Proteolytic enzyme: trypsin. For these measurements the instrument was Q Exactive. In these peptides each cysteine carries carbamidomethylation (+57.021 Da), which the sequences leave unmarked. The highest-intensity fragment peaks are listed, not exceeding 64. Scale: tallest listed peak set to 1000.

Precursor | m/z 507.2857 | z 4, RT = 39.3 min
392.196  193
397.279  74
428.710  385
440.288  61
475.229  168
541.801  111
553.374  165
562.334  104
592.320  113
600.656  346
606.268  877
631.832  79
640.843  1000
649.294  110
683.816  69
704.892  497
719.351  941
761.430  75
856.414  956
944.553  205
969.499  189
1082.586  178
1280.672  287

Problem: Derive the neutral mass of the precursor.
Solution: Multiplying (m/z − 1.00728) by 4 gives a neutral mass of 2025.114 Da.

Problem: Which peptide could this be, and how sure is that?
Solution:
* LLDYIKPTLIHIMENGR [99%]

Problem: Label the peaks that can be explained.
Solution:
428.71 → y7++
440.29 → internal IKPT
475.23 → y4
541.80 → y9++
562.33 → internal PTLIH
592.32 → y10++
600.66 → y15+++
606.27 → y5
631.83 → y11-H2O++
640.84 → y11++
704.89 → y12++
719.35 → y6
761.43 → y13++
856.41 → y7
944.55 → b8
969.50 → y8
1082.59 → y9
1280.67 → y11

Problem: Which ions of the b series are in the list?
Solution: b8.